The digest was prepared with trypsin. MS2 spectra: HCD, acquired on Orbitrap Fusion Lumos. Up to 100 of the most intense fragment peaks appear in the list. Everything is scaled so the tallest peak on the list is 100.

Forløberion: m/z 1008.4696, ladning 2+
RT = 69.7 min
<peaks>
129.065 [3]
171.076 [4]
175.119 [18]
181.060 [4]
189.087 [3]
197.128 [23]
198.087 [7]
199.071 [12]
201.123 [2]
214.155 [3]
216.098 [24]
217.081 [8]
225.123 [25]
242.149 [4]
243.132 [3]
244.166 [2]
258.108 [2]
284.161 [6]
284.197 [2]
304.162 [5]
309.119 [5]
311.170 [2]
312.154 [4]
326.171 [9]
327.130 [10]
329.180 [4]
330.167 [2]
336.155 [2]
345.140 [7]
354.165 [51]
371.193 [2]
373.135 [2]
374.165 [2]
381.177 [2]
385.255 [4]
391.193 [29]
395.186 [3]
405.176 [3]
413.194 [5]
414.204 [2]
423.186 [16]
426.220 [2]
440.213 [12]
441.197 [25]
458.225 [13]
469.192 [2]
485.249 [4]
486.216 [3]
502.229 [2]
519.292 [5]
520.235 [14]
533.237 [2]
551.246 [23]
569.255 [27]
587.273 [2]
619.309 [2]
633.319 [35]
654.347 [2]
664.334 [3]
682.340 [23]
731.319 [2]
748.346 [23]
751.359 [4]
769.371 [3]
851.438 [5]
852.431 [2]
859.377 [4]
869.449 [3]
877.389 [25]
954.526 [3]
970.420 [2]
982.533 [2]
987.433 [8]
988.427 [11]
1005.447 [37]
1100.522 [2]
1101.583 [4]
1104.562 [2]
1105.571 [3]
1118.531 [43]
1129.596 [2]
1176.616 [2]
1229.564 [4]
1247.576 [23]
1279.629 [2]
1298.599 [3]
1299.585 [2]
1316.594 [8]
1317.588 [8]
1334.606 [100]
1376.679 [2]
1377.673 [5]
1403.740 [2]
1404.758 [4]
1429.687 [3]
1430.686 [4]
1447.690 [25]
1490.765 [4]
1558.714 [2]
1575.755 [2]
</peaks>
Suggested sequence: ELE[-18.0106]SQISELQEDLESER (confidence 0.70) / E[-18.0106]LESQISELQEDLESER (confidence 0.15)
Neutral mass: 2014.925 Da
Assignments for the leading candidate: 175.119 -> y1, 304.162 -> y2, 391.193 -> y3, 520.235 -> y4, 633.319 -> y5, 748.346 -> y6, 877.389 -> y7, 1005.447 -> y8, 1118.531 -> y9, 1247.576 -> y10, 1334.606 -> y11, 1447.690 -> y12, 1575.755 -> y13, 243.132 -> b2, 354.165 -> b3, 441.197 -> b4, 569.255 -> b5, 682.340 -> b6, 769.371 -> b7, 374.165 -> y3-NH3, 502.229 -> y4-H2O, 731.319 -> y6-NH3, 859.377 -> y7-H2O, 987.433 -> y8-H2O, 988.427 -> y8-NH3, 1100.522 -> y9-H2O, 1229.564 -> y10-H2O, 1316.594 -> y11-H2O, 1317.588 -> y11-NH3, 1429.687 -> y12-H2O, 1558.714 -> y13-NH3, 225.123 -> b2-H2O, 336.155 -> b3-H2O, 423.186 -> b4-H2O, 551.246 -> b5-H2O, 664.334 -> b6-H2O, 751.359 -> b7-H2O, 326.171 -> a3, 654.347 -> a6, 171.076 -> internal E[-18.0106]S-CO, 181.060 -> internal E[-18.0106]S-H2O, 189.087 -> internal SE-CO, 198.087 -> internal SQ-H2O, 199.071 -> internal E[-18.0106]S, 201.123 -> internal IS, 214.155 -> internal QI-CO, 216.098 -> internal SQ, 217.081 -> internal SE, 242.149 -> internal QI, 258.108 -> internal QE, 309.119 -> internal E[-18.0106]SQ-H2O, 311.170 -> internal SQI-H2O, 312.154 -> internal LE[-18.0106]S, 327.130 -> internal E[-18.0106]SQ, 329.180 -> internal SQI, 330.167 -> internal ISE, 371.193 -> internal ELQ, 373.135 -> internal QED, 440.213 -> internal LE[-18.0106]SQ, 458.225 -> internal QISE, 486.216 -> internal LQED, 1430.686 -> y12-H2O+i